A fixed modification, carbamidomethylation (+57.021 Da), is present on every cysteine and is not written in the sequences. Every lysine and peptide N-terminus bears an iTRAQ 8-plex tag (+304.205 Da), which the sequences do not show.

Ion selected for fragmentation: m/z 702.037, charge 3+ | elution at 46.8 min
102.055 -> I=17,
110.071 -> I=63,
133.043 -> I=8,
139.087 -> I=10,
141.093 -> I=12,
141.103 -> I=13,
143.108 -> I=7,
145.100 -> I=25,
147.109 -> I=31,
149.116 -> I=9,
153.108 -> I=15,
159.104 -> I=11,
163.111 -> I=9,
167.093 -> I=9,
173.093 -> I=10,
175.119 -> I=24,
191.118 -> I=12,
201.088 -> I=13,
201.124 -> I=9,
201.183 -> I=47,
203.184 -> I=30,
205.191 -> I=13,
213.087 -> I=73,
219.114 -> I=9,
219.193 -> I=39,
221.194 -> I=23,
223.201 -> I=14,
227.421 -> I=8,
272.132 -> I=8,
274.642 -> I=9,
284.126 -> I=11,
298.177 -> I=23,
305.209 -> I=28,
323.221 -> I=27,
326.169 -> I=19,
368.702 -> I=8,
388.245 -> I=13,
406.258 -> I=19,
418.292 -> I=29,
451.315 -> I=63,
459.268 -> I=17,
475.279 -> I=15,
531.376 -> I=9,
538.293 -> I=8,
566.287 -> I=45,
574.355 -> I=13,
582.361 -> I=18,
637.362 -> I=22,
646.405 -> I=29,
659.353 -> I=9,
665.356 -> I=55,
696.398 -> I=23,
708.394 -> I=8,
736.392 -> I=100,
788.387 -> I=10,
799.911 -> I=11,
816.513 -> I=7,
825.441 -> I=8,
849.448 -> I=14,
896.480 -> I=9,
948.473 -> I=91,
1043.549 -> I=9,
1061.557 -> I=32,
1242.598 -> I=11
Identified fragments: y1 +K at 451.315, y2 +M at 582.361, y3 +N at 696.398, y4 +E at 825.441, y5 +A at 896.480, y6 +F at 1043.549, b1 +T at 406.258, b2 +C at 566.287, b3 +V at 665.356, b4 +A at 736.392, b6 +PD at 948.473, b7 +I at 1061.557, a2 at 538.293, a3 at 637.362, a4 at 708.394, PDI internal at 326.169, immonium E at 102.055, immonium C(cam) at 133.043, cleaved tag at 305.209
Matches: {"TCVAPDIFAENMK": "confident"}
PTMs: only the fixed ones | Share of listed intensity explained: 42% | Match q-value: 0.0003 | Protein's organism: Capra hircus | Precursor neutral mass: 2103.089 Da | Stretches of unproven order: P5-D6

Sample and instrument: The material is from Capra hircus. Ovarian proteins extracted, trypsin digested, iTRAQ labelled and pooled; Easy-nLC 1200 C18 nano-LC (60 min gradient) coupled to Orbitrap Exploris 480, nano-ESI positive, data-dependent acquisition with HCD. Digestion enzyme: trypsin.